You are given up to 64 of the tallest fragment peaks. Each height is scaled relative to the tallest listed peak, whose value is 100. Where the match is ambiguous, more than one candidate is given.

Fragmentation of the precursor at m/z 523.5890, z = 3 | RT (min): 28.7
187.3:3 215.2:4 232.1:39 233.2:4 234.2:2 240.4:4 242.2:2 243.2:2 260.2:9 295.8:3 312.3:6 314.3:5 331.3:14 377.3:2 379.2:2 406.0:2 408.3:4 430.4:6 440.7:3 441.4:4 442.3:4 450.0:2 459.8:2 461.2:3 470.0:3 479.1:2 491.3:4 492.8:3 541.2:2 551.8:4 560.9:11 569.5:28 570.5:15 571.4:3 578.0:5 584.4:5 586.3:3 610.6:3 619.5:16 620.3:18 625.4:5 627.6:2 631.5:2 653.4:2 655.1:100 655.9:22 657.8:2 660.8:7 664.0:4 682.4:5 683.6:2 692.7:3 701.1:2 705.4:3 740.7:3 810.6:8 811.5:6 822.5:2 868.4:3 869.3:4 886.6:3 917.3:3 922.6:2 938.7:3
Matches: {"C[Carbamidomethyl]VAVEAQ[Deamidated]GAIQEHR": "40%", "C[Carbamidomethyl]VAVEAQGAIQEHR isolated at M+1": "30%", "C[Carbamidomethyl]VAVEAQGAIQ[Deamidated]EHR": "15%"}
Precursor neutral mass: 1567.745 Da
Peaks accounted for for the first candidate: a2+ at 232.1 | b2-H2O+ at 242.2 | b2+ at 260.2 | y2+ at 312.3 | b3+ at 331.3 | b4+ at 430.4 | y3+ at 441.4 | y4+ at 569.5 | y12++ at 655.1 | y5+ at 682.4 | y5+ M+1 at 683.6 | y7+ at 810.6

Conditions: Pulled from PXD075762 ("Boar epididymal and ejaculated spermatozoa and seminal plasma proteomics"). Species sampled: Sus scrofa domesticus. Sample details: strain: Pietrain; material: epididymal spermatozoa; health: mature fertile; fraction: gel band 14; extract: SDS extraction, SDS-PAGE in-gel tryptic digest. The protease used was trypsin. Spectra were acquired by CID fragmentation; the instrument was LTQ Orbitrap Velos. Fragments were measured at unit resolution, so match them within 0.5 m/z.